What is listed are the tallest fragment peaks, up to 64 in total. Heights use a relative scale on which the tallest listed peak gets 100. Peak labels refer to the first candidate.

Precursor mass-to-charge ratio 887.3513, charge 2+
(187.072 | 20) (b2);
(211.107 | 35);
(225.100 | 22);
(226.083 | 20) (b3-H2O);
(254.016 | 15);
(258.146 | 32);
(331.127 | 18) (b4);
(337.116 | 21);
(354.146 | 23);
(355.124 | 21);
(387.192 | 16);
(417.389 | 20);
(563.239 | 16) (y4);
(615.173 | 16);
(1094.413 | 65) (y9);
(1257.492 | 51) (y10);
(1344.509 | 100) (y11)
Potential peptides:
1) GEGSVSYGDNNMC(cam)NNR: 0.90
Formula: C67H104N24O29S2
Explained intensity: 57%
Backbone bonds with an ion: 6 of 15
Observed mass: 1772.688 Da
Order taken from the database: G1-E2, G3-S4, G8-M12, C13-R16

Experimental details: Biotin labelling (50 µM); streptavidin bead enrichment; SP3 tryptic digestion; nanoLC on HSS-T3 C18 with a 40-min gradient; Orbitrap Exploris 480 positive-mode DDA Top10; label-free quantification in MaxQuant; three technical replicates. Experimental condition: organism: Plasmodium falciparum; strain: NF54; extract: streptavidin pull-down of biotinylated proteins; method: nanoLC-MS/MS Orbitrap Exploris 480 DDA positive mode. Digestion of the proteins employed trypsin. Spectra were acquired by HCD fragmentation.